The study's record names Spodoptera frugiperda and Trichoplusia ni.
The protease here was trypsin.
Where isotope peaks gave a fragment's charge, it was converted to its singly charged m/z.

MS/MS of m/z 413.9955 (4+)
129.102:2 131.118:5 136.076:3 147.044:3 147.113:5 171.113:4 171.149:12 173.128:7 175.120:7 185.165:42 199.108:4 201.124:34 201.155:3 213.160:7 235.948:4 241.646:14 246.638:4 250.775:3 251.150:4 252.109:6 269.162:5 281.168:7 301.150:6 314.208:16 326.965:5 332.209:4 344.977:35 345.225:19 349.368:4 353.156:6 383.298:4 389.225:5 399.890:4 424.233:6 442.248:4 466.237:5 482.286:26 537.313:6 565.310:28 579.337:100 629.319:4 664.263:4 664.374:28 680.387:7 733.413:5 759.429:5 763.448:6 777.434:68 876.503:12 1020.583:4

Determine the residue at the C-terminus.
Residue: arginine (R).

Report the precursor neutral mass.
Neutral mass = 4 × (m/z − 1.00728) = 1651.953 Da.

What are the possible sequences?
IVVTNHLVPTPHGIR
Confidence in the match: high

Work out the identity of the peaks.
175.120 = y1 | 345.225 = y3 | 482.286 = y4 | 241.646 = y4²⁺ | 579.337 = y5 | 680.387 = y6 | 777.434 = y7 | 389.225 = y7²⁺ | 876.503 = y8 | 213.160 = b2 | 664.374 = b6 | 759.429 = y7-H2O | 185.165 = a2 | 171.113 = int. GI | 173.128 = int. VT-CO | 199.108 = int. PT | 201.124 = int. VT | 251.150 = int. HL | 252.109 = int. NH | 353.156 = int. TNH

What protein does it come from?
GAS2-like protein pickled eggs (LOC113494588, A0A7E5VKK4, Trichoplusia ni), residues 395 to 409.